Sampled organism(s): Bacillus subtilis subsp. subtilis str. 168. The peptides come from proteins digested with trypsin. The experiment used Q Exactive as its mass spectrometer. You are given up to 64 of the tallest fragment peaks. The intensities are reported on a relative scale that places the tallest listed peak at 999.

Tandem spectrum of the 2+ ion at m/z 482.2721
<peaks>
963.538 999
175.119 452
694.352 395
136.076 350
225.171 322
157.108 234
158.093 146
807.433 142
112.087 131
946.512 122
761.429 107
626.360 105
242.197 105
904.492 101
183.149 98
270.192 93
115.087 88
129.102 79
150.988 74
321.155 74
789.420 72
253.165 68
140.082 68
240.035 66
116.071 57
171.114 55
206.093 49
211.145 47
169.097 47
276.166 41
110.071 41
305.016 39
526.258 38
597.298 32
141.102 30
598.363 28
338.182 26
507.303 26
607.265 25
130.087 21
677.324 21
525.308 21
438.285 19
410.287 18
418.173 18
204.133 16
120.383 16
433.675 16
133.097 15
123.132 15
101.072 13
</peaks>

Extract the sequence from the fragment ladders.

The precursor has m/z 482.2721 and charge 2+, which gives a neutral mass of 962.530 Da.

Reading the y ions from the C-terminus, with water plus a proton (19.018) as the start:
y1 175.119: +156.101 = R
y2 338.182: +163.063 = Y
y4 526.258: +188.076 = tentatively G + M, or S + T, order unknown
y5 597.298: +71.040 = A
y6 694.352: +97.054 = P
y7 807.433: +113.081 = L/I
From: last y ion; to: whole peptide (MH+); difference: 156.10 = R

The b series goes from the N-terminus, and its starting value is a proton (1.007):
b2 270.192: +269.185 = tentatively L/I + R, order unknown
b4 438.285: +168.093 = tentatively A + P, order unknown
b5 525.308: +87.023 = S
b6 626.360: +101.052 = T
b7 789.420: +163.060 = Y
Difference between MH+ less water and the last b ion: 156.11 = R

The match is RLPASTYR (calculated mass 962.530 Da). Note that the steps do not separate L from I.

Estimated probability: 99%
Ion assignments: 963.538 is prec | 175.119 is y1 | 694.352 is y6 | 136.076 is imm(Y) | 157.108 is y1-H2O | 158.093 is y1-NH3 | 807.433 is y7 | 112.087 is imm(R-NH3) | 761.429 is a7 | 626.360 is b6 | 242.197 is a2 | 183.149 is int(LP-CO) | 270.192 is b2 | 321.155 is y2-NH3 | 789.420 is b7 | 253.165 is b2-NH3 | 211.145 is int(LP) | 169.097 is int(PA) | 526.258 is y4 | 597.298 is y5 | 141.102 is int(PA-CO) | 598.363 is a6 | 338.182 is y2 | 507.303 is b5-H2O | 677.324 is y6-NH3 | 525.308 is b5 | 438.285 is b4 | 410.287 is a4